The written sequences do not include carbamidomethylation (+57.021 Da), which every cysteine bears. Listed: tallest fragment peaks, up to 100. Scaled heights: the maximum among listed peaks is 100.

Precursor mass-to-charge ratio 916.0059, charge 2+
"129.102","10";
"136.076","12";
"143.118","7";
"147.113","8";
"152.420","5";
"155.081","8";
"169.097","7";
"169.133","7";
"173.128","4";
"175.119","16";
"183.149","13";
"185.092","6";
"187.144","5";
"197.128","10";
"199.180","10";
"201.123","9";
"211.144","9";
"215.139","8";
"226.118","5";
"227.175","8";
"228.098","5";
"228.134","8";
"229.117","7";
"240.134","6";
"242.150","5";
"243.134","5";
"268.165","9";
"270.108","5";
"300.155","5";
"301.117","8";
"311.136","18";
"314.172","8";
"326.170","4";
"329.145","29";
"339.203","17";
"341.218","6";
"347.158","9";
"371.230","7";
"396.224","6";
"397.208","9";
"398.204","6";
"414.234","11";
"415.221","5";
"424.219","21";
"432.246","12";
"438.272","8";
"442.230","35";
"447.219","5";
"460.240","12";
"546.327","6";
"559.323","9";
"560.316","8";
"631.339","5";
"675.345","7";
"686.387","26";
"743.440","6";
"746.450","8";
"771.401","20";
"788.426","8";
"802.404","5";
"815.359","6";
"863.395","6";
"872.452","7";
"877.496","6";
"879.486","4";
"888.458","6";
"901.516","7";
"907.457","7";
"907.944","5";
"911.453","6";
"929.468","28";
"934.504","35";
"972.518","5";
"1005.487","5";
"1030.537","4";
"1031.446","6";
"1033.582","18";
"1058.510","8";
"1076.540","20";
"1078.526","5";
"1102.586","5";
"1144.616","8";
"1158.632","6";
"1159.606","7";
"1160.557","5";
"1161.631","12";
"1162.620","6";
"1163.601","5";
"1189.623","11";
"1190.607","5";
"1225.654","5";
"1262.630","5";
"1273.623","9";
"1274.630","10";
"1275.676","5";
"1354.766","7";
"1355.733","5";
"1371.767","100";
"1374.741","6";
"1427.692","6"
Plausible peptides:
  SGTTLPLQVGMSLTANIK | 99%
Mods: none
Elemental formula: C79H139N21O26S
Monoisotopic mass: 1829.9921 Da
Error: +2.8 ppm
Intensity explained: 38%
Observed mass: 1829.997 Da
Order not fixed by the main ion series: S1-T4, P6-L7, S12-L13, T14-I17
Peak assignments: y13 1371.767, b5-H2O 442.230, y9 934.504, b4-H2O 329.145, y13^2+ 686.387, y10 1033.582, internal PLQ 339.203, a5 432.246, y11 1161.631, b5 460.240, y1-H2O 129.102, b4 347.158, y7 746.450, y1 147.113, y11-NH3 1144.616, internal PLQV 438.272, y5 546.327, y8 877.496, internal LQV 341.218, b3-H2O 228.098, b9-H2O 879.486

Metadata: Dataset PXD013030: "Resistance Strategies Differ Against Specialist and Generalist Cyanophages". Conditions of this sample: organism: Synechococcus; treatment: cyanophage infection. enzyme=trypsin. Instrument = Q Exactive; fragmentation = HCD.